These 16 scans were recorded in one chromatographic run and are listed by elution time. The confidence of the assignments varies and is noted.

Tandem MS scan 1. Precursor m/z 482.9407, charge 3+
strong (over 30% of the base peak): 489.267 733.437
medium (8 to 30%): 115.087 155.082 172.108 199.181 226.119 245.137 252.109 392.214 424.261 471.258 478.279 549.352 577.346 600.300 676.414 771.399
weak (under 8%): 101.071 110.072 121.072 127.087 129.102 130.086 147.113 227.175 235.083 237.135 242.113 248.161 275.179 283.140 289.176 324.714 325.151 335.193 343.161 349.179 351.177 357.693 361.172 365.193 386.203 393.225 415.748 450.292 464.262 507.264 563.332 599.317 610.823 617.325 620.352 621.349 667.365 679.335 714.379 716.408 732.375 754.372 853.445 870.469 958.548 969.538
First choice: LLNHVVGPQPGSTK (0.99)
Calculated mass: 1445.7991 Da; Observed mass: 1445.800 Da
Assignments: imm Q at 101.071; imm H at 110.072; int. GP-CO at 127.087; y1-H2O at 129.102; y1-NH3 at 130.086; y1 at 147.113; int. GP at 155.082; a2 at 199.181; int. PQ at 226.119; b2 at 227.175; int. HV at 237.135; int. PGS at 242.113; y5++ at 245.137; y2 at 248.161; int. NH at 252.109; int. GPQ at 283.140; b5++ at 289.176; y3 at 335.193; int. PGST at 343.161; y7-NH3++ at 349.179; int. NHV at 351.177; y7++ at 357.693; int. LNH at 365.193; y8++ at 386.203; y4 at 392.214; int. HVVG at 393.225; b8++ at 415.748; int. LNHV at 464.262; y5-H2O at 471.258; b4 at 478.279; y5 at 489.267; a5 at 549.352; b5 at 577.346; y6-H2O at 599.317; y6-NH3 at 600.300; y12++ at 610.823; y6 at 617.325; y13++ at 667.365; b6 at 676.414; y7 at 714.379; b7-NH3 at 716.408; b7 at 733.437; y8-NH3 at 754.372; y8 at 771.399; y9-NH3 at 853.445; y9 at 870.469; b9 at 958.548; y10 at 969.538

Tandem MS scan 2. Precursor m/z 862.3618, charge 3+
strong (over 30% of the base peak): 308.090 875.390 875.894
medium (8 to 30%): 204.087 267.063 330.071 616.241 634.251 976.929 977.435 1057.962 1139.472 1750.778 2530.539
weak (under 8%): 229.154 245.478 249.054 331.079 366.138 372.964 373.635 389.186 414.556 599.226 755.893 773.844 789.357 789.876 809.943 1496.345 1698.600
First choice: not identified
Observed mass: 2584.064 Da

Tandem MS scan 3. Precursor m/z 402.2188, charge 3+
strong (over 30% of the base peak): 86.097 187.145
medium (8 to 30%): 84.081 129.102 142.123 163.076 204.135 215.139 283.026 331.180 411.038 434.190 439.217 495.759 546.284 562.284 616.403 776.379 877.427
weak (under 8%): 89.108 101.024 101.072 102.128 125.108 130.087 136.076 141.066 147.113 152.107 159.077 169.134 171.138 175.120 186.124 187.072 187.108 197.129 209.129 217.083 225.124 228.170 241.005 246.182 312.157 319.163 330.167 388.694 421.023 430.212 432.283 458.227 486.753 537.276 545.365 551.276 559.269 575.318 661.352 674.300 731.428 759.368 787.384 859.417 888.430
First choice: LTLTDVKDDGK (0.99)
Calculated mass: 1203.6347 Da; Observed mass: 1203.635 Da
Assignments: imm K-NH3 at 84.081; imm L/I at 86.097; y1-H2O at 129.102; y1-NH3 at 130.087; y1 at 147.113; y2-H2O at 186.124; y2-NH3 at 187.108; a2 at 187.145; b2-H2O at 197.129; y2 at 204.135; b2 at 215.139; int. TD at 217.083; int. VK at 228.170; int. LTD-H2O at 312.157; y3 at 319.163; int. LTD at 330.167; y6++ at 331.180; y7++ at 388.694; y8-H2O++ at 430.212; y4 at 434.190; y8++ at 439.217; int. DVKD at 458.227; y9-H2O++ at 486.753; y9++ at 495.759; y10-H2O++ at 537.276; y10++ at 546.284; y5 at 562.284; y6 at 661.352; y7 at 776.379; y8-H2O at 859.417; y8 at 877.427

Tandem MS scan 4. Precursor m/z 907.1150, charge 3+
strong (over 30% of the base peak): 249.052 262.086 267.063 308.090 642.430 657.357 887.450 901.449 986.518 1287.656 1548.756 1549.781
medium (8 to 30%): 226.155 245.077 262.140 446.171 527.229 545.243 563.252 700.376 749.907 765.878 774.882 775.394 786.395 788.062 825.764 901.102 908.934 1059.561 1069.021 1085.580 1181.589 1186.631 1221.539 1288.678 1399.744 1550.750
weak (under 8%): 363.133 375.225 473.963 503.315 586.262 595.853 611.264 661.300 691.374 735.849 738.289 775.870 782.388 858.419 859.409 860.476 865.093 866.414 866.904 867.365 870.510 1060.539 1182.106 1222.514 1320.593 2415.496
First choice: unknown
Observed mass: 2718.323 Da

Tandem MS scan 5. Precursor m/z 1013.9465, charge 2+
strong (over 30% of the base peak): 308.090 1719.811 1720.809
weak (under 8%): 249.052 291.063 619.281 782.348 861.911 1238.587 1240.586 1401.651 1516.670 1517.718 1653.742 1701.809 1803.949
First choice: unknown
Observed mass: 2025.878 Da

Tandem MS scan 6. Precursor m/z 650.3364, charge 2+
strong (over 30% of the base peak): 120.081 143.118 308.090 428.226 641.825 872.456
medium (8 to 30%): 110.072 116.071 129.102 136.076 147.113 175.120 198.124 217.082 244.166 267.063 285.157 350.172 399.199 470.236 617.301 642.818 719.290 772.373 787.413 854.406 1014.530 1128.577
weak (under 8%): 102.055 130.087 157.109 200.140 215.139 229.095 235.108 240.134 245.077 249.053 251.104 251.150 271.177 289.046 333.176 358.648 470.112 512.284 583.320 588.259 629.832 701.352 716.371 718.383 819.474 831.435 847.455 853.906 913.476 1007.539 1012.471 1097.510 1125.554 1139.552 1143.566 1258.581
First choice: RVGDC[+57.0215]MPPVLR (0.99)
Calculated mass: 1298.6587 Da; Observed mass: 1298.658 Da
Assignments: y1-H2O at 157.109; y1 at 175.120; y2-NH3 at 271.177; b4 at 428.226; b5 at 588.259; precursor-NH3++ at 641.825; b6 at 719.290; y7 at 872.456; b9 at 1012.471; b10 at 1125.554; y10 at 1143.566

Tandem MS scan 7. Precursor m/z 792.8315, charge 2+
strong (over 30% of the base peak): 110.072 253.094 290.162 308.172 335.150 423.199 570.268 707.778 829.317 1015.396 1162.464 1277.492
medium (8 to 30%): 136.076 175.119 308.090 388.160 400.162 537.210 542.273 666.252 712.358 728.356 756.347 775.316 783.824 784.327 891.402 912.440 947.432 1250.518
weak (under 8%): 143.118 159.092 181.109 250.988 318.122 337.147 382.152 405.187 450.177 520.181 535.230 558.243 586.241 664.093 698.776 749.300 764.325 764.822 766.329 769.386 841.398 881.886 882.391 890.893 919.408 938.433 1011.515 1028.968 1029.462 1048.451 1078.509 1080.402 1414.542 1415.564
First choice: GLHDFWYESDC[+57.0215]R (0.99)
Calculated mass: 1583.6463 Da; Observed mass: 1583.648 Da
Assignments: imm H at 110.072; imm Y at 136.076; a2 at 143.118; imm W at 159.092; y1 at 175.119; int. HD at 253.094; b3-H2O at 290.162; b3 at 308.172; y2-NH3 at 318.122; y2 at 335.150; int. HDF at 400.162; b4-H2O at 405.187; b4 at 423.199; y3 at 450.177; y4-NH3 at 520.181; y4 at 537.210; a5 at 542.273; b5 at 570.268; int. HDFW at 586.241; y5 at 666.252; y10-H2O++ at 698.776; y10++ at 707.778; a6 at 728.356; b6 at 756.347; y11++ at 764.325; y11++ isotope at 764.822; precursor-H2O++ at 783.824; precursor-H2O++ isotope at 784.327; y6 at 829.317; b7 at 919.408; y7 at 1015.396; b8 at 1048.451; y8 at 1162.464; b10 at 1250.518; y9 at 1277.492; y10 at 1414.542

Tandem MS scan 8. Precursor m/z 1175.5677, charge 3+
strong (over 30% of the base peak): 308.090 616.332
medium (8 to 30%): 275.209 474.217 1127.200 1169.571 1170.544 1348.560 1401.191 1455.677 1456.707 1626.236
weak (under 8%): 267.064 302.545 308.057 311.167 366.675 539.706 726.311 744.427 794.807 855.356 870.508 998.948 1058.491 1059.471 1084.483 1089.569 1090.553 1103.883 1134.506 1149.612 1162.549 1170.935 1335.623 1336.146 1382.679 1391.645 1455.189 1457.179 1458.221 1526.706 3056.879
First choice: TDKEHDEGFC[+57.0215]KPSIVSHFFNYEIKPEDKK (0.90)
Calculated mass: 3523.6718 Da; Observed mass: 3523.681 Da
Assignments: y2 at 275.209; b4 at 474.217; y5 at 616.332; b6 at 726.311; y6 at 744.427; b7 at 855.356; y18++ at 1089.569; y9 at 1149.612; precursor-H2O+++ at 1169.571; b24++ at 1455.189

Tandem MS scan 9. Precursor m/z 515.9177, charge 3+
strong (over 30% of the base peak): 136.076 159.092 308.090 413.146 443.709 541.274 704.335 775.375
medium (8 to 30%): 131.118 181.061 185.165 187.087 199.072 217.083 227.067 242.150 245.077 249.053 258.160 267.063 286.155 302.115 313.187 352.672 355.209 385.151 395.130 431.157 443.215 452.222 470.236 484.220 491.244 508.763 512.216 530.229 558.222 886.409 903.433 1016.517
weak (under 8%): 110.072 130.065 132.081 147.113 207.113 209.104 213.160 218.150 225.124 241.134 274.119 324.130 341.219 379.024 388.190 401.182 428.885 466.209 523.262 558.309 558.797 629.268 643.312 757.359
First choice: EDWVLQAYADHAK (0.99)
Calculated mass: 1544.7260 Da; Observed mass: 1544.731 Da
Assignments: imm H at 110.072; imm Y at 136.076; y1 at 147.113; imm W at 159.092; int. VL-CO at 185.165; int. HA at 209.104; int. VL at 213.160; a2 at 217.083; y2 at 218.150; b2-H2O at 227.067; int. LQ at 242.150; b2 at 245.077; int. WV-CO at 258.160; int. DW-CO at 274.119; int. WV at 286.155; int. DW at 302.115; int. LQA at 313.187; int. ADH at 324.130; int. VLQ at 341.219; y6++ at 352.672; y3 at 355.209; y7++ at 388.190; int. DWV at 401.182; b3-H2O at 413.146; b3 at 431.157; y8-H2O++ at 443.215; y8-NH3++ at 443.709; y8++ at 452.222; y4 at 470.236; y9++ at 508.763; b4-H2O at 512.216; y5-H2O at 523.262; b4 at 530.229; y5 at 541.274; b5 at 643.312; y6 at 704.335; y7-H2O at 757.359; y7 at 775.375; y8-NH3 at 886.409; y8 at 903.433; y9 at 1016.517

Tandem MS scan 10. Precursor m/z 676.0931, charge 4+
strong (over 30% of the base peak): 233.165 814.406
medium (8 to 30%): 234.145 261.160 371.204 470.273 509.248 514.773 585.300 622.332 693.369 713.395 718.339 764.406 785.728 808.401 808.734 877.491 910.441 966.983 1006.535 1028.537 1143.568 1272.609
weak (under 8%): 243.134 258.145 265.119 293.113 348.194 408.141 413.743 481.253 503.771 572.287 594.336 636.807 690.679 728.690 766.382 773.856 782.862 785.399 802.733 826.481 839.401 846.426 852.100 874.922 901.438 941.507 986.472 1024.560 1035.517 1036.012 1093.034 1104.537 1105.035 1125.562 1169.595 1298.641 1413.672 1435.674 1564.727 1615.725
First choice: FISGLNHLAALEYEDSDIKDVHSK (0.99)
Calculated mass: 2700.3395 Da; Observed mass: 2700.343 Da
Assignments: a2 at 233.165; y2 at 234.145; int. LE at 243.134; int. ISG at 258.145; b2 at 261.160; int. EY-CO at 265.119; int. EY at 293.113; b3 at 348.194; y3 at 371.204; int. YED at 408.141; y7++ at 413.743; y4 at 470.273; y9++ at 514.773; y10++ at 572.287; y5 at 585.300; y11++ at 636.807; y18+++ at 690.679; y6 at 713.395; y12++ at 718.339; y19+++ at 728.690; y20+++ at 766.382; y13-H2O++ at 773.856; y13++ at 782.862; y21+++ at 785.399; y21+++ isotope at 785.728; y22+++ at 814.406; y7 at 826.481; y14++ at 839.401; y23+++ at 852.100; y15++ at 874.922; y16-H2O++ at 901.438; y16++ at 910.441; y8 at 941.507; y17++ at 966.983; b18-NH3++ at 986.472; b10 at 1024.560; y9 at 1028.537; y18++ at 1035.517; y18++ isotope at 1036.012; y10-H2O at 1125.562; y10 at 1143.568; y11 at 1272.609; y12 at 1435.674; y13 at 1564.727

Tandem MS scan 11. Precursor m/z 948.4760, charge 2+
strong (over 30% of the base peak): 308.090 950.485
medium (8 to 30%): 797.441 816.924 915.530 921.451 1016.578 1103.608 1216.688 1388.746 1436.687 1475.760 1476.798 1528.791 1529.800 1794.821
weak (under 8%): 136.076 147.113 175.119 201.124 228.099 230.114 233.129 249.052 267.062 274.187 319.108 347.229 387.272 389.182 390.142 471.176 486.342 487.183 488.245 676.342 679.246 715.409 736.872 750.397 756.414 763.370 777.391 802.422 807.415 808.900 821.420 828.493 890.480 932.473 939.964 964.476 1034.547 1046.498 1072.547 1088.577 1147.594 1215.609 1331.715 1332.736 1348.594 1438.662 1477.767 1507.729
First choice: no confident match
Observed mass: 1894.937 Da

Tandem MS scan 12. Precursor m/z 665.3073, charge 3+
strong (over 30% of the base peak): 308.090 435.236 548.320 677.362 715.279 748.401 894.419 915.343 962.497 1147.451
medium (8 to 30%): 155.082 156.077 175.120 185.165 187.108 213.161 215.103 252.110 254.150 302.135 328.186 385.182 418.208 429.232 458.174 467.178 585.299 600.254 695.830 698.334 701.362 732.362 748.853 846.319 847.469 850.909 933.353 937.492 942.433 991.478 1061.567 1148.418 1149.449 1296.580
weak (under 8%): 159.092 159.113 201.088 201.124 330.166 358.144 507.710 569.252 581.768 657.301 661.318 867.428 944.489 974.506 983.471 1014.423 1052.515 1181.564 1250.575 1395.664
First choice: HNSFNDMSVDVAELPYR (0.99)
Calculated mass: 1992.9000 Da; Observed mass: 1992.900 Da
Assignments: int. SV-CO at 159.113; y1 at 175.120; int. SV at 187.108; int. AE at 201.088; int. VD at 215.103; b2 at 252.110; int. SVD at 302.135; b6++ at 358.144; y3-NH3 at 418.208; y3 at 435.236; b8-H2O++ at 458.174; b8++ at 467.178; b9-H2O++ at 507.710; y4 at 548.320; b5 at 600.254; y5 at 677.362; b6 at 715.279; y6 at 748.401; b7 at 846.319; y7 at 847.469; b8-H2O at 915.343; b8 at 933.353; y8-H2O at 944.489; y8 at 962.497; y9 at 1061.567; b10 at 1147.451

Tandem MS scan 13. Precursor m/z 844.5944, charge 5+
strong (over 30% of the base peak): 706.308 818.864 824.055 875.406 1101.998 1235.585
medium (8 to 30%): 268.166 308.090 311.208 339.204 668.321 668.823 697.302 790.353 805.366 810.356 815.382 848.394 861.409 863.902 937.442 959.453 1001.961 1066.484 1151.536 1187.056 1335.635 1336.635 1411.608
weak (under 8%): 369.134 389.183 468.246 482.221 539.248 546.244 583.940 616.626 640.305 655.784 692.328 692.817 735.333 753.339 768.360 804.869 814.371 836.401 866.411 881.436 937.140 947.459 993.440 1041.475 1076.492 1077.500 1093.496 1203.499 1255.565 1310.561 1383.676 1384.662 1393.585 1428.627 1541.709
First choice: AHC[+57.0215]IYGLHNDETPAGLPAVAEEFVEDKDVC[+57.0215]KNYEEAK (0.99)
Calculated mass: 4217.9310 Da; Observed mass: 4217.936 Da
Assignments: int. GLP at 268.166; int. PAGL at 339.204; b3 at 369.134; int. PAVAE at 468.246; b4 at 482.221; b15+++ at 546.244; b16+++ at 583.940; b11++ at 655.784; y11++ at 692.328; b12-H2O++ at 697.302; b12++ at 706.308; y6-H2O at 735.333; y6 at 753.339; b14++ at 790.353; y13-H2O++ at 805.366; b15-NH3++ at 810.356; y13++ at 814.371; b7 at 815.382; b15++ at 818.864; y21+++ at 824.055; y14++ at 863.902; b16-H2O++ at 866.411; b16++ at 875.406; y7 at 881.436; y15++ at 937.442; b18++ at 959.453; y16-NH3++ at 993.440; y16++ at 1001.961; y8 at 1041.475; b9 at 1066.484; y18-NH3++ at 1093.496; y18++ at 1101.998; y19++ at 1151.536; y20++ at 1187.056; y21++ at 1235.585; y10 at 1255.565; b11 at 1310.561; y11 at 1383.676; b12-H2O at 1393.585; b12 at 1411.608

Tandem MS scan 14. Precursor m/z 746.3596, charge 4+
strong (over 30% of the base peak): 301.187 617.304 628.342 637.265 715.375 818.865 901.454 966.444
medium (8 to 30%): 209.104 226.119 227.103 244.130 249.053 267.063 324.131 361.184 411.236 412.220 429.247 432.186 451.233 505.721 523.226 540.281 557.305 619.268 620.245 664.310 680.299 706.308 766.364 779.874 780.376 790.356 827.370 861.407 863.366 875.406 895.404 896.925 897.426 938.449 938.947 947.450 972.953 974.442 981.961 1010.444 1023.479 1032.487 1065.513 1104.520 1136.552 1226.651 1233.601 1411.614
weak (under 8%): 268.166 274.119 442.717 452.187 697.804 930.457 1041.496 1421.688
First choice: AHC[+57.0215]IYGLHNDETPAGLPAVAEEFVEDK (0.90)
Calculated mass: 2981.3865 Da; Observed mass: 2981.409 Da
Assignments: b2 at 209.104; int. PAG at 226.119; y2-H2O at 244.130; int. GLP at 268.166; y11++ at 617.304; b12-NH3++ at 697.804; b12++ at 706.308; y6 at 766.364; b14++ at 790.356; b15++ at 818.865; b16++ at 875.406; y7 at 895.404; y17++ at 901.454; y8 at 966.444; y9 at 1065.513; y10 at 1136.552; y11 at 1233.601; b12 at 1411.614

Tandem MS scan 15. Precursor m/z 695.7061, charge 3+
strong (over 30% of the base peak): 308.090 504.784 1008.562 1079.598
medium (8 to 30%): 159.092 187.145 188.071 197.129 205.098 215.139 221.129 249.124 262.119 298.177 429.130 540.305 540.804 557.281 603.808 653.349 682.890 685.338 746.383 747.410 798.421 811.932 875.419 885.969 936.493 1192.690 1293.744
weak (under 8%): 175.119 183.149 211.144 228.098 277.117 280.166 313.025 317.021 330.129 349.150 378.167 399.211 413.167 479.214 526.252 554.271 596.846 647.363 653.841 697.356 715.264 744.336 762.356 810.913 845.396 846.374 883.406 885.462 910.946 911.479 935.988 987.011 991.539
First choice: ITTFEEATLAPLLQSASHR (0.99)
Calculated mass: 2084.0902 Da; Observed mass: 2084.096 Da
Assignments: y1 at 175.119; int. PL-CO at 183.149; a2 at 187.145; b2-H2O at 197.129; int. PL at 211.144; b2 at 215.139; int. TF-CO at 221.129; int. TF at 249.124; int. FE at 277.117; b3-H2O at 298.177; int. EEA at 330.129; int. TFE at 378.167; y3 at 399.211; int. TTFE at 479.214; y9++ at 504.784; y10++ at 540.305; y10++ isotope at 540.804; y5 at 557.281; y11++ at 596.846; y12++ at 647.363; y13++ at 682.890; y6 at 685.338; y14++ at 747.410; y7 at 798.421; y15++ at 811.932; b8-H2O at 875.419; y16++ at 885.462; y16++ isotope at 885.969; y17++ at 935.988; y9-NH3 at 991.539; y9 at 1008.562; y10 at 1079.598; y11 at 1192.690; y12 at 1293.744

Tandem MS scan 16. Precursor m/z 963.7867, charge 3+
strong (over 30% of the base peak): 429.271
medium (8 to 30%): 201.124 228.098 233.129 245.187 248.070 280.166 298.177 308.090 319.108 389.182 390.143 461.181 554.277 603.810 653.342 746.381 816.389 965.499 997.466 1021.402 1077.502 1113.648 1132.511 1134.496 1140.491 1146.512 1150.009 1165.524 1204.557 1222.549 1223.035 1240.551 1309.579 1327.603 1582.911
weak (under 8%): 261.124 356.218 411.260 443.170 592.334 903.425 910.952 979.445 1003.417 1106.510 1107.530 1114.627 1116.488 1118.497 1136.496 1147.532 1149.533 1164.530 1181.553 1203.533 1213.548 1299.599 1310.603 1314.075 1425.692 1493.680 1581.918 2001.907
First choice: no reliable match
Observed mass: 2888.338 Da

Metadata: Conditions of this sample: organism: Ixodes scapularis; material: saliva. The proteins had been digested by trypsin. The instrument in this experiment was Q Exactive.